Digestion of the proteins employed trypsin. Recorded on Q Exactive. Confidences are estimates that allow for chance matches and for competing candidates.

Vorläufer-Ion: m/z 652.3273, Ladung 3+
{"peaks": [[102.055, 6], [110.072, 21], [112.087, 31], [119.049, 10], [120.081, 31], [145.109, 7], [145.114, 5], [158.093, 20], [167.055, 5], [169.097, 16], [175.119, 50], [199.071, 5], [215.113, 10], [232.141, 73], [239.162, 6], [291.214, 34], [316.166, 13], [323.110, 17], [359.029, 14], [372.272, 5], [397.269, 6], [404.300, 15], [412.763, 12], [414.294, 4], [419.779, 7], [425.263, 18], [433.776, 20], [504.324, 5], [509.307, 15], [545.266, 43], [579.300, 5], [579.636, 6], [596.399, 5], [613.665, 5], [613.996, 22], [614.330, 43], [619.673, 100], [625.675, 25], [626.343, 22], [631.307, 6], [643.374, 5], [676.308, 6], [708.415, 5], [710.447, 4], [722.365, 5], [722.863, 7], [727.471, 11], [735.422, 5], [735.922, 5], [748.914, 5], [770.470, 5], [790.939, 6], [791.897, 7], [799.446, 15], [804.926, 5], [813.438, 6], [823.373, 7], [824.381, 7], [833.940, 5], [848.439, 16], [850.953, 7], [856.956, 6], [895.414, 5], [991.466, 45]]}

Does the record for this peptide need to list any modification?
Yes. Reportable: an iTRAQ 4-plex tag on the N-terminus and phosphorylation on S4.

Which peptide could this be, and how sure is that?
1. (+144.10)-LRLS(+79.97)NRPAFMPSEGR [90%]

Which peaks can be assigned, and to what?
102.055 Imm-E | 112.087 Imm-R-NH3 | 120.081 Imm-F | 145.109 whole tag | 158.093 y1-NH3 | 169.097 int PA | 175.119 y1 | 215.113 y2-NH3 | 232.141 y2 | 316.166 int PAF | 397.269 b2-NH3 | 414.294 b2 | 433.776 b6-H3PO4(2+) | 545.266 y5 | 596.399 b4-H3PO4 | 619.673 precursor-H3PO4(3+) | 631.307 y11(2+) | 676.308 y6 | 710.447 b5-H3PO4 | 722.365 y13-H3PO4(2+) | 722.863 y13-H3PO4(2+)+i | 748.914 b12-H3PO4(2+) | 813.438 b13-H3PO4(2+) | 823.373 y7 | 824.381 y7+i | 991.466 y9

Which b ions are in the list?
b2.